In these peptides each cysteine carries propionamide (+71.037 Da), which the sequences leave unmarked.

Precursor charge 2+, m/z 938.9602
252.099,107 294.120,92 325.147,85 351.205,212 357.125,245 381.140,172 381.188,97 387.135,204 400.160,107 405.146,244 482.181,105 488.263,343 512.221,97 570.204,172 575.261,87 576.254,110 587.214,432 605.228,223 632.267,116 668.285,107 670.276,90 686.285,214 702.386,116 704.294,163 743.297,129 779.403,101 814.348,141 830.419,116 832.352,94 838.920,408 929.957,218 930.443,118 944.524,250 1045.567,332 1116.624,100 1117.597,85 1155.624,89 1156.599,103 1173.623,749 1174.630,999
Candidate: EACETVGATLETLHFGK (near certain, 99%)
Mods: only the fixed ones
Theoretical neutral mass: 1875.9037 Da
Matched intensity: 78%
Bond coverage: 9 of 16
Protein match: Mitogen-activated protein kinase kinase kinase 5 (MAP3K5, Q99683)
Position in protein: 118-134
Organism: Homo sapiens
Observed mass: 1875.906 Da
Peaks accounted for:
252.099,107[?] 294.120,92[?] 325.147,85[?] 351.205,212[y3] 357.125,245[b3-H2O] 381.140,172[?] 381.188,97[?] 387.135,204[int(CET-H2O)] 400.160,107[?] 405.146,244[int(CET)] 482.181,105[?] 488.263,343[y4] 512.221,97[?] 570.204,172[?] 575.261,87[?] 576.254,110[?] 587.214,432[b5-H2O] 605.228,223[b5] 632.267,116[?] 668.285,107[?] 670.276,90[?] 686.285,214[b6-H2O] 702.386,116[y6] 704.294,163[b6] 743.297,129[b7-H2O] 779.403,101[?] 814.348,141[b8-H2O] 830.419,116[y15-NH3 2+] 832.352,94[b8] 838.920,408[y15 2+] 929.957,218[parent-H2O 2+] 930.443,118[parent-NH3 2+] 944.524,250[y8] 1045.567,332[y9] 1116.624,100[y10] 1117.597,85[?] 1155.624,89[y11-H2O] 1156.599,103[y11-NH3] 1173.623,749[y11] 1174.630,999[y11 isotope]

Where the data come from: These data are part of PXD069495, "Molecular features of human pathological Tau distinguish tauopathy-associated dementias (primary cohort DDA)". Sample source (organism): Homo sapiens. The sample: material: cerebral cortex; clinical group: chronic traumatic encephalopathy; extract: sarkosyl-insoluble fraction. The proteins had been digested by trypsin. Instrument | timsTOF Pro.